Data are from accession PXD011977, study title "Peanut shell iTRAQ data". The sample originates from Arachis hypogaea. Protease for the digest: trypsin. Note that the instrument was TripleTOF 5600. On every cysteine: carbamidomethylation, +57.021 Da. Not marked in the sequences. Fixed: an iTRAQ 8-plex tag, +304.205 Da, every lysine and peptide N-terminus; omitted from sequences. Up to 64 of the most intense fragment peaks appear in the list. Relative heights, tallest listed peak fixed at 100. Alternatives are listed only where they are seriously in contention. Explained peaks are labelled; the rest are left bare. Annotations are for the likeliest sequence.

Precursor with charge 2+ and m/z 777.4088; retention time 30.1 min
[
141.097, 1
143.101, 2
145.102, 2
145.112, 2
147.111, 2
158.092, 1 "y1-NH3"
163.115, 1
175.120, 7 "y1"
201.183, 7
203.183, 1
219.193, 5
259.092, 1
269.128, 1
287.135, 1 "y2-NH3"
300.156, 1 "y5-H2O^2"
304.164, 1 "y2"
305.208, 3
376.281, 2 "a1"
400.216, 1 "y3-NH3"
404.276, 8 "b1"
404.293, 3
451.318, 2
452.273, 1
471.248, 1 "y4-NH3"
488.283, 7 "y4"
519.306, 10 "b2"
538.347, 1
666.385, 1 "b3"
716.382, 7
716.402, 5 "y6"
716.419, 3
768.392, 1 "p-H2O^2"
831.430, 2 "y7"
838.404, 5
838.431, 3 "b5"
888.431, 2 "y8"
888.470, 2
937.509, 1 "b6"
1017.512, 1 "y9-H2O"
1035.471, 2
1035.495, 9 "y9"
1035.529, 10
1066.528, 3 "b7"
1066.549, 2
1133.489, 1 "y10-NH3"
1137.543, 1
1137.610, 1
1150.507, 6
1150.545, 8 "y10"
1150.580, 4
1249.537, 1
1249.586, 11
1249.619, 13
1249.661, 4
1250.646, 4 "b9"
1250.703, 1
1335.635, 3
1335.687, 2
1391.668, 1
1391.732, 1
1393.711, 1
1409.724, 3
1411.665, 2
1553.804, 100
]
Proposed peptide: VDFGDVEALER, probability 0.99
Mods: only the fixed ones | Calculated monoisotopic mass: 1552.8040 Da | Error: -0.6 ppm | Bond coverage: 9 of 10 | From protein: Ornithine aminotransferase (Ahy_B03g061880, A0A444ZSD1) | Location: 201-211 | Organism: Arachis hypogaea